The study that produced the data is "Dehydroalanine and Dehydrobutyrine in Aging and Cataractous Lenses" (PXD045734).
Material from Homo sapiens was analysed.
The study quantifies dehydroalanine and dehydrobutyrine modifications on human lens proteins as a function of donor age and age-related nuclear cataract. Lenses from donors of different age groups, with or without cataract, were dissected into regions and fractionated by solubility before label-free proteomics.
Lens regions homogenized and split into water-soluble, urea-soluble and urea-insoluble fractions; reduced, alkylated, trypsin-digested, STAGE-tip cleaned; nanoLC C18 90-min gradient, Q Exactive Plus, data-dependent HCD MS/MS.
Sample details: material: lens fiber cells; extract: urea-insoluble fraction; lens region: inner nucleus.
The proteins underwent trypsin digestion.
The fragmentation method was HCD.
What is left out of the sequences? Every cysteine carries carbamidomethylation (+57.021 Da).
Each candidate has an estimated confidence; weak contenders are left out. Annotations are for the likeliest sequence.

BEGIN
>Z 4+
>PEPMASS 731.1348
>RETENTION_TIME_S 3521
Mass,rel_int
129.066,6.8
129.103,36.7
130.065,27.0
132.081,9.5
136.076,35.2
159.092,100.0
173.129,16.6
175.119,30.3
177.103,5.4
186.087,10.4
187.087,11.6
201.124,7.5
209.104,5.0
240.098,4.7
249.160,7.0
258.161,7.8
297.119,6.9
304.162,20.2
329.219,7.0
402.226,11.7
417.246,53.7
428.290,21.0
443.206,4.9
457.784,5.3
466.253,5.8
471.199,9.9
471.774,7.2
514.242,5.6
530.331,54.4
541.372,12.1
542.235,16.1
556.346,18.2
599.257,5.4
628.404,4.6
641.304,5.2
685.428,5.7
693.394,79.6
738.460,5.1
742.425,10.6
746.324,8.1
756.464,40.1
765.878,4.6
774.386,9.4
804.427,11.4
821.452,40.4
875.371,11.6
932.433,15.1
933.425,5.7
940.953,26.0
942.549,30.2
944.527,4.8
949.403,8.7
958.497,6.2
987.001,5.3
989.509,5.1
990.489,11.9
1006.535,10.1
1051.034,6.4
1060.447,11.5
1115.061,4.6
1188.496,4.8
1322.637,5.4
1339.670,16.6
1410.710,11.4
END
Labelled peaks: 159.092 (imm. W), 693.394 (y5+), 530.331 (y4+), 417.246 (y3+), 821.452 (y6+), 756.464 (b8+), 136.076 (imm. Y), 175.119 (y1+), 942.549 (b9+), 940.953 (y16++), 428.290 (b4+), 304.162 (y2+), 173.129 (a2+), 1339.670 (y11+), 932.433 (y16-NH3++), 541.372 (b5+), 990.489 (y17++), 402.226 (y6-H2O++), 804.427 (y6-NH3+), 1410.710 (y12+), 186.087 (int. GQ), 1006.535 (y8+), 471.199 (int. GFEH), 774.386 (y13++), 201.124 (b2+), 471.774 (b9++), 329.219 (b3+), 129.066 (int. GA), 1051.034 (b20++), 958.497 (b18++), 466.253 (y7-H2O++), 685.428 (b7+), 1322.637 (y11-NH3+), 987.001 (b19++), 989.509 (y8-NH3+), 738.460 (b8-H2O+), 209.104 (int. HA), 765.878 (y13-NH3++), 628.404 (b6+), 1115.061 (b21++)
Best candidate: SLKVLSGAWVGFEHAGFQ(deam)GQQYILER, 0.95
Mods: deamidation on Q18
Elemental formula: C135H201N35O38
Calculated monoisotopic mass: 2920.4872 Da
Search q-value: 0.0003
Source protein: Beta-crystallin A4 (CRYBA4, P53673)
Protein positions: 46-71
Protein's organism: Homo sapiens
Precursor neutral mass: 2920.510 Da
Residues the ladder does not order: S1-L2, G11-E13, G16-Q18